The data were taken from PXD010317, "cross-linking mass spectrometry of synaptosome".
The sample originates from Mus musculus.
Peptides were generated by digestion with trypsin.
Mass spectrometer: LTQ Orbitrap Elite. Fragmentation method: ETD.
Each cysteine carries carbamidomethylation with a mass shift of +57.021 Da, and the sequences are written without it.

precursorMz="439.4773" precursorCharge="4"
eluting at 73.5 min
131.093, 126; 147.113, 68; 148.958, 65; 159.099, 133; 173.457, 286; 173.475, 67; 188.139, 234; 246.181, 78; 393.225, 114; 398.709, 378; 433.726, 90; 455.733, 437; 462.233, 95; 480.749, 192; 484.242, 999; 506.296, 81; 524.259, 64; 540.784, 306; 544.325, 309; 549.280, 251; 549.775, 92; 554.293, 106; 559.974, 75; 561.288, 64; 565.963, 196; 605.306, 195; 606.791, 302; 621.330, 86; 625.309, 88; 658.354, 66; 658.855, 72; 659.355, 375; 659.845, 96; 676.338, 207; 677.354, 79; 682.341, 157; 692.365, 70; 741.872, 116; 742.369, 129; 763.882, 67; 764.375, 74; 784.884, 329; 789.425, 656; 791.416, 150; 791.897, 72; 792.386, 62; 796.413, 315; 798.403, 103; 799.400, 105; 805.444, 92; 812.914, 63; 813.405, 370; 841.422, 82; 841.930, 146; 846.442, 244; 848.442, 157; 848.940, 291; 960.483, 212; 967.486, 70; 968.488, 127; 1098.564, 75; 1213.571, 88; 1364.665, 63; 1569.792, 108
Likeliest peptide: GLKPMDHNGLADPYVK (confidence 99%)
Mods: none | Precursor error: -1.2 ppm | Intensity explained: 69% | Cleavages seen: 12 of 15 | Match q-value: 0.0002 | From protein: Double C2-like domain-containing protein beta (Doc2b, P70169) | Taxon: Mus musculus | Order taken from the database: K3-M5, D12-P13
Labelled peaks:
* 131.09 = z1
* 147.11 = y1
* 188.14 = c2
* 246.18 = y2
* 393.23 = z3
* 398.71 = c7²⁺
* 455.73 = c8²⁺
* 480.75 = z9²⁺
* 484.24 = c9²⁺
* 506.30 = y4
* 540.78 = c10²⁺
* 544.33 = c5
* 549.28 = z10²⁺
* 561.29 = z15³⁺
* 605.31 = z5
* 606.79 = z11²⁺
* 659.36 = c6
* 676.34 = z6
* 677.35 = z6+H
* 682.34 = c13²⁺
* 692.37 = y6
* 763.88 = c14²⁺
* 784.88 = z14²⁺
* 789.43 = z7
* 796.41 = c7
* 805.44 = y7
* 813.41 = c15²⁺
* 841.42 = z15²⁺
* 841.93 = z15²⁺ M+1
* 846.44 = z8
* 960.48 = z9
* 967.49 = c9